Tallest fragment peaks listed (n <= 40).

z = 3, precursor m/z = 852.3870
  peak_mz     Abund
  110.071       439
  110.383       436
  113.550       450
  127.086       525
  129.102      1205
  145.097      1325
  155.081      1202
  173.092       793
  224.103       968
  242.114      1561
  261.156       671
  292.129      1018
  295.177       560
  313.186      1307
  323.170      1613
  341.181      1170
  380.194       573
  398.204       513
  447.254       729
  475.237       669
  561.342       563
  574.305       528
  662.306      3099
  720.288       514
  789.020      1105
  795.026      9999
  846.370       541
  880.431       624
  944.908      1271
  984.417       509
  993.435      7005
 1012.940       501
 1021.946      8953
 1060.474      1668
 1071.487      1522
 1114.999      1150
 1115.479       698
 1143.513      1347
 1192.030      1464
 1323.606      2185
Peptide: TAPGSVGPPDESHPGSSDSSASQSSVK
Estimated confidence: fairly confident, 90%
Mods: none
Chemical formula: C103H163N31O45
Precursor error: -1.1 ppm
Share of listed intensity explained: 78%
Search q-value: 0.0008
Neutral mass: 2554.139 Da
Cleavage: one end was not made by the enzyme
Stretches of unproven order: T1-A2, P9-H13, P14-D18, S19-K27
Peak assignments:
m/z 110.071: H immonium
m/z 129.102: y1-H2O
m/z 145.097: a2
m/z 155.081: b2-H2O
m/z 173.092: b2
m/z 224.103: internal PGS-H2O
m/z 242.114: internal PGS
m/z 341.181: internal PGSV
m/z 398.204: internal PGSVG
m/z 662.306: y14++
m/z 795.026: y25+++
m/z 846.370: prec-H2O+++
m/z 880.431: y9
m/z 944.908: y19++
m/z 984.417: y20-H2O++
m/z 993.435: y20++
m/z 1012.940: y21-H2O++
m/z 1021.946: y21++
m/z 1071.487: y22++
m/z 1114.999: y23++
m/z 1143.513: y24++
m/z 1192.030: y25++
m/z 1323.606: y14

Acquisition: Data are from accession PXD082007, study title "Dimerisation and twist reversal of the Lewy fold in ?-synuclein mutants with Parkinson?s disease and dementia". The sample comes from Homo sapiens. enzyme=trypsin. Fragmentation: HCD.